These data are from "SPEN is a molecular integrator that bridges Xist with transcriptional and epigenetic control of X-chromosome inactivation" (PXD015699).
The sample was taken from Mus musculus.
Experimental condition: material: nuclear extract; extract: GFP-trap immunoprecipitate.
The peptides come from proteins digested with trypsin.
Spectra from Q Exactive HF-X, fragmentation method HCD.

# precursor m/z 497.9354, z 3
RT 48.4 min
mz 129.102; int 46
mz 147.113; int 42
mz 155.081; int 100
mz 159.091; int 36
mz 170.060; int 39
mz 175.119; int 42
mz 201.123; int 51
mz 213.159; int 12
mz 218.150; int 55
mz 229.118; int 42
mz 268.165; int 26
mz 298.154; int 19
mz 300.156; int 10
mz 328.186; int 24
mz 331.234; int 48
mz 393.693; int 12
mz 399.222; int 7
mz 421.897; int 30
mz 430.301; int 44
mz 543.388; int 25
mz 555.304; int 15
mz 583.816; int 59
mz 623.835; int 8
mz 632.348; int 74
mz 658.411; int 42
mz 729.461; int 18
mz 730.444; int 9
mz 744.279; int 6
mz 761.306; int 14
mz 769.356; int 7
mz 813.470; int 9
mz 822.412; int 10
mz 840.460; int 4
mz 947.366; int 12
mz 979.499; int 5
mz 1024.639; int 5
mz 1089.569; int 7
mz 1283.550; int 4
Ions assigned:
632.348: y12(2+)
583.816: y11(2+)
201.123: a2
175.119: y1
229.118: b2
421.897: y12(3+)
268.165: internal-PGL
555.304: y10(2+)
393.693: y7(2+)
623.835: y12-NH3(2+)
769.356: y7-NH3
979.499: y9-NH3
Putative IDs:
  LDPGLPLGPGERDR (confidence 0.90)
Theoretical neutral mass: 1490.7841 Da | Explained intensity: 36% | Cleavages seen: 5 of 13 | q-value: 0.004 | Precursor neutral mass: 1490.784 Da
Further peaks fit a co-eluting peptide: WKDSDEADLVLAK/3 at m/z 497.26, with y1 147.113, y2 218.150, y3 331.234, y4 430.301, y5 543.388, y6 658.411, b6 761.306